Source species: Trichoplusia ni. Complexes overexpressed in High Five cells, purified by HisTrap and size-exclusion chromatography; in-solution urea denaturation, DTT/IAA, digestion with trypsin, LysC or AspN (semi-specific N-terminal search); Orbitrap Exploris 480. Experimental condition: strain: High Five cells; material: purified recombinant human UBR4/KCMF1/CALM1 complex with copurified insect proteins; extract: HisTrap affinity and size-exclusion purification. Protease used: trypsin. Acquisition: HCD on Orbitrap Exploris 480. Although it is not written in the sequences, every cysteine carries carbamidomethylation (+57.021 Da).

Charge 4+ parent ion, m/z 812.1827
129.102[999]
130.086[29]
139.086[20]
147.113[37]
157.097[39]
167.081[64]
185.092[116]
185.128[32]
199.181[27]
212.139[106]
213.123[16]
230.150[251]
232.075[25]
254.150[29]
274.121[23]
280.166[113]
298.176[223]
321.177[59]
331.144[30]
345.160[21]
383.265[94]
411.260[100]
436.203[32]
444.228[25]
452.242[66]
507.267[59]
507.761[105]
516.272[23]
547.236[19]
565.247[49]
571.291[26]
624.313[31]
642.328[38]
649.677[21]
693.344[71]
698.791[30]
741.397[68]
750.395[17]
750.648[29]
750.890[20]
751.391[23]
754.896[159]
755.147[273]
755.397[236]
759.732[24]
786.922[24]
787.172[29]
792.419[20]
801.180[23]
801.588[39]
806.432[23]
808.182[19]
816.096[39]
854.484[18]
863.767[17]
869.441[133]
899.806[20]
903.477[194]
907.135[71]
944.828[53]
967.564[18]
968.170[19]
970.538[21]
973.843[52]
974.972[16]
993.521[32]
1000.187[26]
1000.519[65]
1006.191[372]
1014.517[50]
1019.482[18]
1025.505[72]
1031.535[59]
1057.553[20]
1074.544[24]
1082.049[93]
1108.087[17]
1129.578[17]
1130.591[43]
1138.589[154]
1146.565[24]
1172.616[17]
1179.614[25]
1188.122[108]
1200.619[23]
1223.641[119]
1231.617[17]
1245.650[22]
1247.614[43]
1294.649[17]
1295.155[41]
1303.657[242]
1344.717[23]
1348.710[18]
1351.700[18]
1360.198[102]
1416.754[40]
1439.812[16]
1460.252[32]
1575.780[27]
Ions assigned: {"y1": 147.113, "y3": 321.177, "y4": 436.203, "y5": 565.247, "y6": 693.344, "y7": 806.432, "y8": 903.477, "y8^2+": 452.242, "y9": 1031.535, "y9^2+": 516.272, "y10": 1146.565, "y11": 1247.614, "y11^2+": 624.313, "y17^2+": 974.972, "y18^2+": 1025.505, "y19^2+": 1082.049, "y20^2+": 1138.589, "y21^2+": 1188.122, "y21^3+": 792.419, "y22^2+": 1223.641, "y22^3+": 816.096, "y23^2+": 1303.657, "y23^3+": 869.441, "y24^2+": 1360.198, "y24^3+": 907.135, "y25^3+": 944.828, "y26^2+": 1460.252, "y26^3+": 973.843, "y27^3+": 1006.191, "y27^4+": 754.896, "y28^4+": 786.922, "b2": 230.150, "b9": 970.538, "b20^2+": 1108.087, "y1-H2O": 129.102, "y1-NH3": 130.086, "y5-H2O": 547.236, "y5-H2O^2+": 274.121, "y9-NH3": 1014.517, "y9-H2O^2+": 507.267, "y9-NH3^2+": 507.761, "y20-H2O^2+": 1129.578, "y21-NH3^2+": 1179.614, "y23-H2O^2+": 1294.649, "y23-NH3^2+": 1295.155, "b2-H2O": 212.139, "b2-NH3": 213.123, "PS-CO internal": 157.097, "PS-H2O internal": 167.081, "PS internal": 185.092, "CA internal": 232.075, "PSL-H2O internal": 280.166, "PSL internal": 298.176, "CAV internal": 331.144, "ICA internal": 345.160, "PSLI internal": 411.260, "ICAV internal": 444.228, "PSLIC internal": 571.291, "PSLICA internal": 642.328, "y27^4+ iso1": 755.147, "y27^4+ iso2": 755.397, "y28^4+ iso1": 787.172}
ID: TKPSLICAVIITRTNTTQTDQPIKEDSSK - 0.99
Chemical formula: C137H237N39O49S | Calculated mass: 3244.6973 Da | Precursor error: +1.4 ppm | Bonds covered: 22 of 28 | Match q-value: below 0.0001 | Source protein: LOW QUALITY PROTEIN: baculoviral IAP repeat-containing protein 6-like (LOC113492500, A0A7E5VBV7) | Location: 429-457 | Taxon: Trichoplusia ni | Observed mass: 3244.702 Da | Order not fixed by the main ion series: R13-Q18